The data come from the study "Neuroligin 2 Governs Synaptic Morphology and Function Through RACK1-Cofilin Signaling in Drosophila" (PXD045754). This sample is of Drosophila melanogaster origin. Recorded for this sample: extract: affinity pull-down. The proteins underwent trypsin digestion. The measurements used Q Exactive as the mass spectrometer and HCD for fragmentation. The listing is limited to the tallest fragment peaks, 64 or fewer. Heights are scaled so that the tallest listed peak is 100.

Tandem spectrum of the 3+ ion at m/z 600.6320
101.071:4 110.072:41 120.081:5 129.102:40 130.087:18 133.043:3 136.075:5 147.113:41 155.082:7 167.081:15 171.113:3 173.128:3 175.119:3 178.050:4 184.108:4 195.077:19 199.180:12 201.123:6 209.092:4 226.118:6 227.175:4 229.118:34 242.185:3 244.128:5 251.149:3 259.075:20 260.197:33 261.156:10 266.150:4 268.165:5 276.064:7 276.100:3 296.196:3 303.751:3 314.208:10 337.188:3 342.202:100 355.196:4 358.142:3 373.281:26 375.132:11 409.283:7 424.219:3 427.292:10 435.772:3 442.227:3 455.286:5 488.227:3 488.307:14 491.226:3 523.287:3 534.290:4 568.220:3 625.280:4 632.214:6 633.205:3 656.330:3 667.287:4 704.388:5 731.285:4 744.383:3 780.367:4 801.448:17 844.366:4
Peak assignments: 147.113 -> y1; 261.156 -> y2; 534.290 -> y5; 704.388 -> y7; 801.448 -> y8; 276.100 -> b2; 129.102 -> y1-H2O; 130.087 -> y1-NH3; 244.128 -> y2-NH3; 259.075 -> b2-NH3; 358.142 -> b3-NH3; 632.214 -> b5-H2O; 633.205 -> b5-NH3; 731.285 -> b6-H2O; 844.366 -> b7-H2O; 625.280 -> b11-NH3^2+; 101.071 -> a1; 268.165 -> internal PGL; 355.196 -> internal PGLS; 375.132 -> internal VC(+57.02)D; 442.227 -> internal PGLSS; 110.072 -> imm H; 133.043 -> imm C(cam)
Candidates, best first:
  QM(+15.99)VC(+57.02)DVLHPGLSSVNK (prob. 0.90)
Modifications: oxidation on M2 and carbamidomethylation on C4 | Chemical formula: C75H126N22O25S2 | Bonds covered: 6 of 15 | Protein match: 40S ribosomal protein S24 (RpS24, Q9W229) | Taxon: Drosophila melanogaster | Stretches of unproven order: Q1-M2, V3-H8, G10-L11, S12-V14